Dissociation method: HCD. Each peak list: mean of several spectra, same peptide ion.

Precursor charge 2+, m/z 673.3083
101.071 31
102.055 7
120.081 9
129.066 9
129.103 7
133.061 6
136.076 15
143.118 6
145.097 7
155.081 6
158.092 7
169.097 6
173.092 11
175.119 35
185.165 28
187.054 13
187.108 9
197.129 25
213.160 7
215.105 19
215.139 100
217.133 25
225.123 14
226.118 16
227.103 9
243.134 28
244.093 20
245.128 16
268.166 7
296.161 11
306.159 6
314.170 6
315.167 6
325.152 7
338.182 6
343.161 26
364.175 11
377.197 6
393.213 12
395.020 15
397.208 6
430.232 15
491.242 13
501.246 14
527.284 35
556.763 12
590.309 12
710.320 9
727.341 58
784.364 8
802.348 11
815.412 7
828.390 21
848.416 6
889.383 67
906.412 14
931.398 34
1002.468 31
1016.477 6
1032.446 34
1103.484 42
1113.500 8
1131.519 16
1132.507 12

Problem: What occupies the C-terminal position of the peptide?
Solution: Arginine, symbol R.

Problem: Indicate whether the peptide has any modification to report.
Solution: Nope.

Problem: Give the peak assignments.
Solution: y(1)+ +R at 175.119 | y(2)+ +Y at 338.182 | y(3)+ +Y at 501.246 | y(5)+ +PE at 727.341 | y(5)++ at 364.175 | y(6)+ +T at 828.390 | y(7)+ +C at 931.398 | y(8)+ +T at 1032.446 | y(9)+ +A at 1103.484 | b(2)+ +EL at 243.134 | b(3)+ +A at 314.170 | y(1)-NH3+ at 158.092 | y(5)-NH3+ at 710.320 | b(2)-H2O+ at 225.123 | b(3)-H2O+ at 296.161 | b(4)-H2O+ at 397.208 | a(1)+ at 102.055 | a(2)+ at 215.139 | internal-AT-CO at 145.097 | internal-AT-H2O at 155.081 | internal-AT at 173.092 | internal-PE at 227.103 | imm Y at 136.076

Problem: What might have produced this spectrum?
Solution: ELATCTPEYYR
ID confidence: 99%

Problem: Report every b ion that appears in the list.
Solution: b2 and b3.

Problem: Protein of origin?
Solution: Leucine--tRNA ligase (leuS, P07813), residues 124 to 134.